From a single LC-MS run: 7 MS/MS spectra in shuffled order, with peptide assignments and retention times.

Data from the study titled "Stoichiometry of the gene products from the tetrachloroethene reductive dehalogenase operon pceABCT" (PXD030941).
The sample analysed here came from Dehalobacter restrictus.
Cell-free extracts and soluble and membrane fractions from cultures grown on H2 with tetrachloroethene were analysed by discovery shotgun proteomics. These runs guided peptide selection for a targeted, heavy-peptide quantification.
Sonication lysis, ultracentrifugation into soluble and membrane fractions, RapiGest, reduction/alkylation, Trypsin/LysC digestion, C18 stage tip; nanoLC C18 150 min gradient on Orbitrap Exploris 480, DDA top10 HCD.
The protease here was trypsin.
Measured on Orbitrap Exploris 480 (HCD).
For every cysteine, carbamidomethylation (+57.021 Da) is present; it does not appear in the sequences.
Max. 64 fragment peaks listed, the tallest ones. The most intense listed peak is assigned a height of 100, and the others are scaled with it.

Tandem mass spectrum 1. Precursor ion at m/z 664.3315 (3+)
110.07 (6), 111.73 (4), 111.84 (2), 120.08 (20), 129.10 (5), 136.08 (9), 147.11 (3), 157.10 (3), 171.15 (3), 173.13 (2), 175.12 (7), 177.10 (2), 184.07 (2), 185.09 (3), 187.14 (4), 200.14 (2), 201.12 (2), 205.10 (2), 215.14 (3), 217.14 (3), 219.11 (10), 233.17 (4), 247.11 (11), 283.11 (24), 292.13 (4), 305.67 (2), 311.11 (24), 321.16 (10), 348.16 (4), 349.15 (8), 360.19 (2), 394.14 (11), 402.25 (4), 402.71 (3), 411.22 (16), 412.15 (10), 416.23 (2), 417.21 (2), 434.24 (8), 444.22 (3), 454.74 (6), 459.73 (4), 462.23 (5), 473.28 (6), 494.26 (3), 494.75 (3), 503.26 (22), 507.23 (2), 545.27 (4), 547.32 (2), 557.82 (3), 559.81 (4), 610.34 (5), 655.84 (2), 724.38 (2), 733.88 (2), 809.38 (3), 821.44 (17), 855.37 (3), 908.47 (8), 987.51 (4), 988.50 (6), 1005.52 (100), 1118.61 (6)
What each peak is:
m/z 175.12: y1 +R
m/z 402.25: y4 +GGL
m/z 473.28: y5 +A
m/z 610.34: y6 +H
m/z 305.67: y6^2
m/z 724.38: y7 +N
m/z 821.44: y8 +P
m/z 411.22: y8^2
m/z 908.47: y9 +S
m/z 454.74: y9^2
m/z 1005.52: y10 +P
m/z 503.26: y10^2
m/z 1118.61: y11 +I
m/z 559.81: y11^2
m/z 733.88: y15^2
m/z 311.11: b2 +M(ox)Y
m/z 412.15: b3 +T
m/z 402.71: y8-17^2
m/z 987.51: y10-18
m/z 988.50: y10-17
m/z 494.26: y10-18^2
m/z 494.75: y10-17^2
m/z 247.11: b2-64
m/z 348.16: b3-64
m/z 394.14: b3-18
m/z 507.23: b4-18
m/z 809.38: b8-64
m/z 855.37: b8-18
m/z 283.11: a2
m/z 157.10: int PS-28
m/z 177.10: int GF-28
m/z 185.09: int PS
m/z 187.14: int TL-28
m/z 205.10: int GF
m/z 215.14: int TL
m/z 292.13: int SGF
m/z 349.15: int GSGF
m/z 110.07: imm(H)
m/z 120.08: imm(F)
m/z 136.08: imm(Y)
Likeliest peptide: M(ox)YTLGSGFIPSPNHAGGLR
Match confidence: very high
Recorded at 59.9 min

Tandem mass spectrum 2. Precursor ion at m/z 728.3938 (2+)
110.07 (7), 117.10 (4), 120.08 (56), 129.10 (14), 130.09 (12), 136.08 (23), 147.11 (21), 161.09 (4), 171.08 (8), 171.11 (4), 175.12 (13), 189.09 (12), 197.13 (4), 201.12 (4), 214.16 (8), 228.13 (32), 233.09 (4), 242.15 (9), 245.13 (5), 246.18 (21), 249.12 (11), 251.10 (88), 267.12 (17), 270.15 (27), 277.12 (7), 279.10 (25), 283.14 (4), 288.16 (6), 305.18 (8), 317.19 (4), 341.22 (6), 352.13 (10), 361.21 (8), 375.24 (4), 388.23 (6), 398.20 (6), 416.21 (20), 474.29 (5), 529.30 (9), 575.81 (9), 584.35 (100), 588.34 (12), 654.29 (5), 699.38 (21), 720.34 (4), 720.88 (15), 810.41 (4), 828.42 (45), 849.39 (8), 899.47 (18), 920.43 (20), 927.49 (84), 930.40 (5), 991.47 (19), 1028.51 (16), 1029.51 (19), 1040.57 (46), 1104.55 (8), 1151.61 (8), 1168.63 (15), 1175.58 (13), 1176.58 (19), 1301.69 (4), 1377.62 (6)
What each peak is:
m/z 175.12: y1 +R
m/z 317.19: y3 +AA
m/z 388.23: y4 +A
m/z 584.35: y6 +PV
m/z 699.38: y7 +D
m/z 828.42: y8 +E
m/z 927.49: y9 +V
m/z 1040.57: y10 +I
m/z 1168.63: y11 +Q
m/z 189.09: b2 +ST
m/z 288.16: b3 +V
m/z 416.21: b4 +Q
m/z 529.30: b5 +I
m/z 810.41: y8-18
m/z 1151.61: y11-17
m/z 575.81: y11-18^2
m/z 171.08: b2-18
m/z 270.15: b3-18
m/z 398.20: b4-18
m/z 161.09: a2
m/z 171.11: int VA
m/z 197.13: int PV
m/z 201.12: int TV
m/z 214.16: int QI-28
m/z 228.13: int VQ
m/z 242.15: int QI
m/z 341.22: int VQI
Likeliest peptide: STVQIVEDPVAAAR
Match confidence: very high
Recorded at 56.2 min

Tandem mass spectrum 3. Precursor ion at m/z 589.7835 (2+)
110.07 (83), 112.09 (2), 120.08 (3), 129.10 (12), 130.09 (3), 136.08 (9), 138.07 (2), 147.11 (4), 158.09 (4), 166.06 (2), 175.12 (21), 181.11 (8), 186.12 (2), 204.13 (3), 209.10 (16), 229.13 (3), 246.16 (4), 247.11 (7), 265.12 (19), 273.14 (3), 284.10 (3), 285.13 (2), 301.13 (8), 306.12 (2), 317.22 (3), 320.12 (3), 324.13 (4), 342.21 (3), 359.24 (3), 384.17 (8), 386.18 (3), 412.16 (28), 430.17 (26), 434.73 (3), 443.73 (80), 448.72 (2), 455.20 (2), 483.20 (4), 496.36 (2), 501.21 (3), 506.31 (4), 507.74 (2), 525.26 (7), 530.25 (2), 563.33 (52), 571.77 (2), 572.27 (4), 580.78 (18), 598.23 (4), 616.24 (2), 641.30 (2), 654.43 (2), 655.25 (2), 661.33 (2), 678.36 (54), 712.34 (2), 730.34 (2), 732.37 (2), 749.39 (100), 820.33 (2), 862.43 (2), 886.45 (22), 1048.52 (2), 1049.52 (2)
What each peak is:
m/z 175.12: y1 +R
m/z 246.16: y2 +A
m/z 359.24: y3 +L
m/z 506.31: y4 +F
m/z 563.33: y5 +G
m/z 678.36: y6 +D
m/z 749.39: y7 +A
m/z 886.45: y8 +H
m/z 443.73: y8^2
m/z 1049.52: y9 +Y
m/z 525.26: y9^2
m/z 430.17: b3 +EYH
m/z 501.21: b4 +A
m/z 616.24: b5 +D
m/z 820.33: b7 +GF
m/z 158.09: y1-17
m/z 229.13: y2-17
m/z 342.21: y3-17
m/z 661.33: y6-17
m/z 732.37: y7-17
m/z 434.73: y8-18^2
m/z 412.16: b3-18
m/z 483.20: b4-18
m/z 598.23: b5-18
m/z 655.25: b6-18
m/z 265.12: a2
m/z 580.78: parent-18^2
m/z 181.11: int HA-28
m/z 209.10: int HA
m/z 273.14: int YH-28
m/z 301.13: int YH
m/z 320.12: int DGF
m/z 324.13: int HAD
m/z 110.07: imm(H)
m/z 112.09: imm(R-17)
m/z 120.08: imm(F)
m/z 136.08: imm(Y)
Likeliest peptide: EYHADGFLAR
Match confidence: very high
Recorded at 48.6 min

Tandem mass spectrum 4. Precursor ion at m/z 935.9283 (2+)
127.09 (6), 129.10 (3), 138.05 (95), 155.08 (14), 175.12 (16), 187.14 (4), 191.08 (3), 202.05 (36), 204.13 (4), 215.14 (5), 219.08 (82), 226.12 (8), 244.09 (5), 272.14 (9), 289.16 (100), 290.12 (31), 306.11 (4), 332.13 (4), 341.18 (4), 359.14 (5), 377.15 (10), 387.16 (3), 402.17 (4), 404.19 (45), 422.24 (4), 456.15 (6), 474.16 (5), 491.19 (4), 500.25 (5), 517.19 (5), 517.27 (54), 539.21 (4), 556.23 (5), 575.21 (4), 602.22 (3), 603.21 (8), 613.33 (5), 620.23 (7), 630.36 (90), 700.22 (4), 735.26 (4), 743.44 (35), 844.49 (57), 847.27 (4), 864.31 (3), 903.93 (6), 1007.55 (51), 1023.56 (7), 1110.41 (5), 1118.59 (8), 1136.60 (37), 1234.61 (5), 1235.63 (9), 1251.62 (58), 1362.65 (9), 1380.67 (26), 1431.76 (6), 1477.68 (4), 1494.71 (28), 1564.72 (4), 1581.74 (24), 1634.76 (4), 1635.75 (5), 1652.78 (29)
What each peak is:
m/z 175.12: y1 +R
m/z 289.16: y2 +N
m/z 404.19: y3 +D
m/z 517.27: y4 +L
m/z 630.36: y5 +L
m/z 743.44: y6 +I
m/z 844.49: y7 +T
m/z 1007.55: y8 +Y
m/z 1136.60: y9 +E
m/z 1251.62: y10 +D
m/z 1380.67: y11 +E
m/z 1494.71: y12 +N
m/z 1581.74: y13 +S
m/z 1652.78: y14 +A
m/z 219.08: b2 +AM(ox)
m/z 290.12: b3 +A
m/z 377.15: b4 +S
m/z 491.19: b5 +N
m/z 620.23: b6 +E
m/z 735.26: b7 +D
m/z 864.31: b8 +E
m/z 272.14: y2-17
m/z 387.16: y3-17
m/z 500.25: y4-17
m/z 613.33: y5-17
m/z 1118.59: y9-18
m/z 1362.65: y11-18
m/z 1477.68: y12-17
m/z 1564.72: y13-17
m/z 1634.76: y14-18
m/z 1635.75: y14-17
m/z 155.08: b2-64
m/z 226.12: b3-64
m/z 359.14: b4-18
m/z 474.16: b5-17
m/z 556.23: b6-64
m/z 602.22: b6-18
m/z 603.21: b6-17
m/z 847.27: b8-17
m/z 1110.41: b10-18
m/z 191.08: a2
m/z 903.93: parent-64^2
m/z 187.14: int TI-28
m/z 215.14: int TI
m/z 244.09: int NE
m/z 306.11: int M(ox)AS
Likeliest peptide: AM(ox)ASNEDEYTILLDNR
Match confidence: very high
Recorded at 60.1 min

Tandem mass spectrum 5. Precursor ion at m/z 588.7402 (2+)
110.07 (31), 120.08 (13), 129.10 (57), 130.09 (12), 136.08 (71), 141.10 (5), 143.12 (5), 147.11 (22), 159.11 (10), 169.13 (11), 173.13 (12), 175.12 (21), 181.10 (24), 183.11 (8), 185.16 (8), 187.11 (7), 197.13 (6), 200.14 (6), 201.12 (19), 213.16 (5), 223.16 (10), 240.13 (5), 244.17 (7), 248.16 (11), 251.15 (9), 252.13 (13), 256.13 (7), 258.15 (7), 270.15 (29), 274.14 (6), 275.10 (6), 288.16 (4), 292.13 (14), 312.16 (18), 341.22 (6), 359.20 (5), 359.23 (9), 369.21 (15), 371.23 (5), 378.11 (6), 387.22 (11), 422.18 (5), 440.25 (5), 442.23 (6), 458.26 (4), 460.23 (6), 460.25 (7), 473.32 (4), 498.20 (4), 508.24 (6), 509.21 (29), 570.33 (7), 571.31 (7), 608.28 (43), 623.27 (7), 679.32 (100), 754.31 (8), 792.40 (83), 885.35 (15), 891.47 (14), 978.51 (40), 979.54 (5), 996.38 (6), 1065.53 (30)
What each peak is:
m/z 147.11: y1 +K
m/z 248.16: y2 +T
m/z 508.24: y4 +ME
m/z 623.27: y5 +D
m/z 754.31: y6 +M
m/z 885.35: y7 +M
m/z 292.13: b2 +YQ
m/z 129.10: y1-18
m/z 130.09: y1-17
m/z 359.20: y3-18
m/z 996.38: y8-17
m/z 498.20: y8-18^2
m/z 275.10: b2-17
m/z 136.08: imm(Y)
Likeliest peptide: YQMMDMETK
Match confidence: very high
Recorded at 50.4 min

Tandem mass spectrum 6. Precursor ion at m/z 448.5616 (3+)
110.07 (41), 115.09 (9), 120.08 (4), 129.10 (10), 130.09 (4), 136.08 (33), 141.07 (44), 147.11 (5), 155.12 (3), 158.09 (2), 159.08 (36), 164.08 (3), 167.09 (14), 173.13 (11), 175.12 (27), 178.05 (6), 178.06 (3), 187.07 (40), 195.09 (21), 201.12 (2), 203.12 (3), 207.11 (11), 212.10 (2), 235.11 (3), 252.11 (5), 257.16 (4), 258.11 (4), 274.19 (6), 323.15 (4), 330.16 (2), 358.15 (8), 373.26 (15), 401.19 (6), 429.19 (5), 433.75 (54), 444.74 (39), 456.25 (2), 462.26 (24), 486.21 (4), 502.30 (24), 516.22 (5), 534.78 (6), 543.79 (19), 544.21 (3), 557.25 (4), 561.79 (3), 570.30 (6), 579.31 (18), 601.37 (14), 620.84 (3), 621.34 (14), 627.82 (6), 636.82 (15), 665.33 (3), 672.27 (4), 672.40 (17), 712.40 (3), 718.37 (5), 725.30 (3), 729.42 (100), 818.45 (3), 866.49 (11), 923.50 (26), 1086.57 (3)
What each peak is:
m/z 175.12: y1 +R
m/z 274.19: y2 +V
m/z 373.26: y3 +V
m/z 502.30: y4 +E
m/z 601.37: y5 +V
m/z 672.40: y6 +A
m/z 729.42: y7 +G
m/z 866.49: y8 +H
m/z 433.75: y8^2
m/z 923.50: y9 +G
m/z 462.26: y9^2
m/z 1086.57: y10 +Y
m/z 543.79: y10^2
m/z 579.31: y11^2 +A
m/z 636.82: y12^2 +D
m/z 187.07: b2 +AD
m/z 258.11: b3 +A
m/z 672.27: b7
m/z 158.09: y1-17
m/z 257.16: y2-17
m/z 712.40: y7-17
m/z 534.78: y10-18^2
m/z 570.30: y11-18^2
m/z 627.82: y12-18^2
m/z 725.30: b8-18
m/z 159.08: a2
m/z 167.09: int GH-28
m/z 195.09: int GH
m/z 207.11: int AY-28
m/z 235.11: int AY
m/z 252.11: int GHG
m/z 323.15: int GHGA
m/z 358.15: int YGH
m/z 429.19: int AYGH
m/z 110.07: imm(H)
m/z 136.08: imm(Y)
Likeliest peptide: ADAYGHGAVEVVR
Match confidence: very high
Recorded at 43.7 min

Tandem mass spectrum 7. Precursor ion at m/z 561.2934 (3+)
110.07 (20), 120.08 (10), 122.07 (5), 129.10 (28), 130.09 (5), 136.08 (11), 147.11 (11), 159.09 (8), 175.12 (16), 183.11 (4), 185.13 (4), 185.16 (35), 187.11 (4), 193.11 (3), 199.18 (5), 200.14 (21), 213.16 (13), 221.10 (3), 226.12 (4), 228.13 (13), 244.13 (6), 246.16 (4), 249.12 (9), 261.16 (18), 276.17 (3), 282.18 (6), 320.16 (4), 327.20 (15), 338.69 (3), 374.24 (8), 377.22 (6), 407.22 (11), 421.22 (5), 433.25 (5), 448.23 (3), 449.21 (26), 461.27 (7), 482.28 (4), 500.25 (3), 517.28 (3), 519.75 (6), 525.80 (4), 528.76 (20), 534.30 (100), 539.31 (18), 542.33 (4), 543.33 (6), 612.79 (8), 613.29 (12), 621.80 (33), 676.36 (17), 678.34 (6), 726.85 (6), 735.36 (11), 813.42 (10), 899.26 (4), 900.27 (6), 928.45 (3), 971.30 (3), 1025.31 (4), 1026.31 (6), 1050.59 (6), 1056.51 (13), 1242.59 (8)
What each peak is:
m/z 175.12: y1 +R
m/z 246.16: y2 +A
m/z 482.28: y4 +HV
m/z 539.31: y5 +G
m/z 676.36: y6 +H
m/z 338.69: y6^2
m/z 813.42: y7 +H
m/z 407.22: y7^2
m/z 928.45: y8 +D
m/z 500.25: y9^2 +A
m/z 1056.51: y10 +G
m/z 528.76: y10^2
m/z 1242.59: y11 +W
m/z 621.80: y11^2
m/z 678.34: y12^2 +I
m/z 735.36: y13^2 +N
m/z 213.16: b2 +VI
m/z 327.20: b3 +N
m/z 519.75: y10-18^2
m/z 612.79: y11-18^2
m/z 613.29: y11-17^2
m/z 726.85: y13-17^2
m/z 185.16: a2
m/z 200.14: int IN-28
m/z 228.13: int IN
m/z 110.07: imm(H)
m/z 159.09: imm(W)
Likeliest peptide: VINIWGADHHGHVAR
Match confidence: very high
Recorded at 46.9 min